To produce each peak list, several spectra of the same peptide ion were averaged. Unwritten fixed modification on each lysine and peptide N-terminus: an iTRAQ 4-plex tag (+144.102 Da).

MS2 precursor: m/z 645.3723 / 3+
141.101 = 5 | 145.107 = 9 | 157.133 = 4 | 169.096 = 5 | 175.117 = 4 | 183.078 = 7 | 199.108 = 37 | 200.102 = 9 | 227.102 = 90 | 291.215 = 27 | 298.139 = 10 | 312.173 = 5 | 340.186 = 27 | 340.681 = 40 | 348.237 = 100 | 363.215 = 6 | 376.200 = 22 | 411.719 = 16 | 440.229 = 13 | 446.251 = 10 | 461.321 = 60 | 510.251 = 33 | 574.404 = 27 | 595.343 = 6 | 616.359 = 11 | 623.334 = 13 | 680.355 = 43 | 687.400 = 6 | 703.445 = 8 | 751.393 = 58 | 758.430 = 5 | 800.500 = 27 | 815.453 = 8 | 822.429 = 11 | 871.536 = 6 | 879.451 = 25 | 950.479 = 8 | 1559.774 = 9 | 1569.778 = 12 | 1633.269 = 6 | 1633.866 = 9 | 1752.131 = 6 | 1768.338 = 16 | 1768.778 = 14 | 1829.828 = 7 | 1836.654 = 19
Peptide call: FAM[Oxidation]LGAAGAIAPEILGK (0.99)
Elemental formula: C83[13C]6H148N20[15N]2O23S
Monoisotopic mass: 1933.0950 Da
Explained intensity: 76%
Order not shown by the fragments: F1-A2, A9-I10
Matched peaks: internal AP-CO = 141.10, cleaved tag = 145.11, internal AP = 169.10, internal PE-CO = 199.11, internal GAA = 200.10, internal PE = 227.10, y1 = 291.22, internal APE = 298.14, internal PEI = 340.19, y2 = 348.24, b2 = 363.22, b3-CH4SO = 446.25, y3 = 461.32, b3 = 510.25, y4 = 574.40, a4 = 595.34, b5-CH4SO = 616.36, b4 = 623.33, b5 = 680.36, b6-CH4SO = 687.40, y5 = 703.45, b6 = 751.39, b7-CH4SO = 758.43, y6 = 800.50, b8-CH4SO = 815.45, b7 = 822.43, y7 = 871.54, b8 = 879.45

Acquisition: The sample was taken from Arabidopsis thaliana. The fragmentation method was HCD.